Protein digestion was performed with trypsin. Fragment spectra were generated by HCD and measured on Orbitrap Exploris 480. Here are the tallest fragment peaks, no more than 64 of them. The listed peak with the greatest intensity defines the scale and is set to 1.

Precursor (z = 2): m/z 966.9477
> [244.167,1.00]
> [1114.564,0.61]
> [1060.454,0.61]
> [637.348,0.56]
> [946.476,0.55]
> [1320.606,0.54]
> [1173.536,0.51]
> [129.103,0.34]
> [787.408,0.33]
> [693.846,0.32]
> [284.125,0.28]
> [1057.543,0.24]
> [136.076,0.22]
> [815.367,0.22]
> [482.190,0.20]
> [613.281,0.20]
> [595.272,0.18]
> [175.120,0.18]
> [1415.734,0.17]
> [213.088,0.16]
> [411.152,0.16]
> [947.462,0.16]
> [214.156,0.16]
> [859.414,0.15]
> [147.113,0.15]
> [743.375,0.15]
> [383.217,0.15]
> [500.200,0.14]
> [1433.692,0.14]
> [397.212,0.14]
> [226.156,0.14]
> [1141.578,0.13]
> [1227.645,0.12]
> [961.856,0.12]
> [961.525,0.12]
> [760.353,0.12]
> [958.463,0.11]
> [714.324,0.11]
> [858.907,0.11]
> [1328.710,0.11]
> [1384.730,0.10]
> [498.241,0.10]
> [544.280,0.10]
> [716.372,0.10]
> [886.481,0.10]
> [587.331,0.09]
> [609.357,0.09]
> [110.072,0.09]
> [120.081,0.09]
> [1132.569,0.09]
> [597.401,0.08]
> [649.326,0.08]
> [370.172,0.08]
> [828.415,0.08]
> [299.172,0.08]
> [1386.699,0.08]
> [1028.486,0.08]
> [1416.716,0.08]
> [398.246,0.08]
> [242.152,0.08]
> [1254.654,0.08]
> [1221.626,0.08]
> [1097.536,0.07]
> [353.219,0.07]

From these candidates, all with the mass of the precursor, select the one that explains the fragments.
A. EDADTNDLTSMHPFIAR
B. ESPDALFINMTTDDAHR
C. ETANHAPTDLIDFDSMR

B - ESPDALFINMTTDDAHR. b and y ions with a match: 1 for A, 13 for B and 1 for C.

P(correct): 99%
Explained peaks: 110.072 (imm H), 120.081 (imm F), 175.120 (y1), 284.125 (internal PDA), 383.217 (y3), 397.212 (internal PDAL), 411.152 (b4-H2O), 482.190 (b5-H2O), 498.241 (y4), 500.200 (b5), 544.280 (internal PDALF), 595.272 (b6-H2O), 613.281 (b6), 714.324 (y6), 760.353 (b7), 815.367 (y7), 858.907 (y15++), 859.414 (y15++ isotope), 1060.454 (y9), 1173.536 (y10), 1320.606 (b12), 1433.692 (y12)